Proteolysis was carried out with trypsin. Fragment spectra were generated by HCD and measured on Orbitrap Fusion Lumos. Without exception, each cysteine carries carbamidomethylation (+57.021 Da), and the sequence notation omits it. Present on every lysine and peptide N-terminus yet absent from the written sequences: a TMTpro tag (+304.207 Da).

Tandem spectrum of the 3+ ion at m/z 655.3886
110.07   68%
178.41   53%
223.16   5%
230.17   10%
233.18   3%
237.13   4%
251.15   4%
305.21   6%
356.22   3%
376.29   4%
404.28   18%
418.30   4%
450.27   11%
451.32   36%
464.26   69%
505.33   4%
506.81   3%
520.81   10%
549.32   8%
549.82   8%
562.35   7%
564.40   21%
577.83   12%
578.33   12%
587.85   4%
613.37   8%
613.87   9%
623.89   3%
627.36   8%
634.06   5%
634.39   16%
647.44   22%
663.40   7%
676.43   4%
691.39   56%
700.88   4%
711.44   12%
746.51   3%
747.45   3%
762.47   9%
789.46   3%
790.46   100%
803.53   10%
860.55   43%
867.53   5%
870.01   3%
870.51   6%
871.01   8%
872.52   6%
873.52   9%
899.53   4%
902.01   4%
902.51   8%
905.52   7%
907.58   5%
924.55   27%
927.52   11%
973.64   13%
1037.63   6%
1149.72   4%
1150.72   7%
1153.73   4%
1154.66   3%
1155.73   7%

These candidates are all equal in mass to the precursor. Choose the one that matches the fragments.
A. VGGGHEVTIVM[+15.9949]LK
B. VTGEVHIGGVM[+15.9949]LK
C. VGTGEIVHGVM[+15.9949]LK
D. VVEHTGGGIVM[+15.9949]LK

Best fit: B

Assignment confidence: very high, 99%
Explained peaks: 110.07 [H immonium]; 223.16 [internal HI-28]; 237.13 [internal VH]; 251.15 [internal HI]; 305.21 [tag ion]; 356.22 [y3^2]; 376.29 [a1]; 404.28 [b1]; 451.32 [y1]; 464.26 [b6^2]; 505.33 [b2]; 520.81 [b7^2]; 549.32 [b8^2]; 549.82 [b8^2 isotope]; 562.35 [b3]; 564.40 [y2]; 577.83 [b9^2]; 578.33 [b9^2 isotope]; 587.85 [y8^2]; 627.36 [b10^2]; 634.06 [prec-64^3]; 647.44 [y3-64]; 663.40 [a4]; 691.39 [b4]; 700.88 [b11^2]; 711.44 [y3]; 746.51 [y4-64]; 762.47 [a5]; 790.46 [b5]; 803.53 [y5-64]; 860.55 [y6-64]; 867.53 [y5]; 899.53 [a6]; 924.55 [y6]; 927.52 [b6]; 973.64 [y7-64]; 1037.63 [y7]; 1154.66 [b9]